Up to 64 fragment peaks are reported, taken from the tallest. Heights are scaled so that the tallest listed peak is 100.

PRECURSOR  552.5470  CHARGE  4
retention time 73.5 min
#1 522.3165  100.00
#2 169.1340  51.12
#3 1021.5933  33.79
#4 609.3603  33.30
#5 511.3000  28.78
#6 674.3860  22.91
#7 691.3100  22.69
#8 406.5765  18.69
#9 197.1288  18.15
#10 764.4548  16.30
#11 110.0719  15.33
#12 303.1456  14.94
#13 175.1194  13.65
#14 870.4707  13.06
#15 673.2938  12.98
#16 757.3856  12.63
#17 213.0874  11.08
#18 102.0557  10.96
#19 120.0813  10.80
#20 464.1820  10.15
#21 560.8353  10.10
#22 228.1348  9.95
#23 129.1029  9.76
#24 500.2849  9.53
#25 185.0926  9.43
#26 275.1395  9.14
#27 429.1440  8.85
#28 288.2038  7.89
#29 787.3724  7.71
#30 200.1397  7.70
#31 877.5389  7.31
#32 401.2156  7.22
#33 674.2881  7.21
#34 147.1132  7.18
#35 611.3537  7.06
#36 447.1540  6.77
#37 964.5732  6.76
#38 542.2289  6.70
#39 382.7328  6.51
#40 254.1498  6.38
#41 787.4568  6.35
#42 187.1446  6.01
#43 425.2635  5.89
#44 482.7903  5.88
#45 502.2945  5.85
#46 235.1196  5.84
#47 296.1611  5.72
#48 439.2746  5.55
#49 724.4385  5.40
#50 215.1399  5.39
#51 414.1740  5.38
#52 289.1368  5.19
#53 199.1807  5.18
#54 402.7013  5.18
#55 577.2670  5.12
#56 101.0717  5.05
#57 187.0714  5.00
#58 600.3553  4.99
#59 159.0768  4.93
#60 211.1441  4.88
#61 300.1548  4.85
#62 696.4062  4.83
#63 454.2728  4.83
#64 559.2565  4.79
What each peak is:
175.12 y1 +R
288.20 y2 +L
425.26 y3 +H
522.32 y4 +P
764.45 y5 +K[+114.0429]
382.73 y5^2+
877.54 y6 +L
439.27 y6^2+
964.57 y7 +S
482.79 y7^2+
1021.59 y8 +G
511.30 y8^2+
560.84 y9^2+ +V
609.36 y10^2+ +P
406.58 y10^3+
464.18 b4
577.27 b5 +L
691.31 b6 +N
502.29 y8-18^2+
600.36 y10-18^2+
447.15 b4-17
559.26 b5-18
673.29 b6-18
674.29 b6-17
787.37 b7-17
101.07 a1
159.08 int(AD-28)
169.13 int(PV-28)
185.09 int(DP-28)
187.07 int(AD)
187.14 int(TL-28)
197.13 int(PV)
200.14 int(LN-28)
213.09 int(DP)
215.14 int(TL)
228.13 int(LN)
235.12 int(PH)
254.15 int(PVG)
300.15 int(LAD)
500.28 int(GSLK[+114.0429])
696.41 int(PVGSLK[+114.0429])
110.07 imm H
Likeliest peptide: QSM[+15.9949]TLNLADPVGSLK[+114.0429]PHLR
Posterior probability: 0.99
Modified residues: oxidation on M3 and a diglycine remnant of ubiquitin on K15; Elemental formula: C94H159N29O30S; Calculated monoisotopic mass: 2206.1528 Da; Explained intensity: 75%; Backbone bonds with an ion: 13 of 18; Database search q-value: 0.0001; Stretches of unproven order: Q1-T4, L7-D9

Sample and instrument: Sampled organism(s): Homo sapiens. Sample details: strain: U2OS; material: cells; treatment: MG132 (proteasome inhibitor); dose: 10 µM; time: 4 h; medium: DMEM with 10% fetal bovine serum; extract: diGly (K-ε-GG) antibody enrichment; fraction: pool P1. enzyme=trypsin. The peptide ions were fragmented by HCD; the mass spectrometer was Q Exactive.